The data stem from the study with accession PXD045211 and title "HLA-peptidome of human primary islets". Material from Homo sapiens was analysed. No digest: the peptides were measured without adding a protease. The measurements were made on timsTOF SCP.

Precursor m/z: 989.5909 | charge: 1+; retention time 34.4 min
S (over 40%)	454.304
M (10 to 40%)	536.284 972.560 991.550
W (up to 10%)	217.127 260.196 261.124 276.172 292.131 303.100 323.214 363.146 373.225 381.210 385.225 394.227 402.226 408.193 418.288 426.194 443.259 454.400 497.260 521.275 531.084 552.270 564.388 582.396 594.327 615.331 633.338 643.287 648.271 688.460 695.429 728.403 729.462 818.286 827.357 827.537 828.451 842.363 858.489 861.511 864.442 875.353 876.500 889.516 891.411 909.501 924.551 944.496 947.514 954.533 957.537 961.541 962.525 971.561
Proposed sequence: YPFKPPKI, confident
Elemental formula: C51H76N10O10; Precursor error: +9.1 ppm; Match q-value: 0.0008; Residues the ladder does not order: Y1-P2
Fragment assignments:
- 260.196: y2
- 261.124: b2
- 276.172: int(FK)
- 373.225: int(PFK)
- 408.193: b3
- 454.304: y4
- 536.284: b4
- 582.396: y5
- 615.331: b5-H2O
- 633.338: b5
- 695.429: int(PFKPPK)
- 729.462: y6
- 858.489: b7
- 971.561: parent-H2O
- 972.560: parent-NH3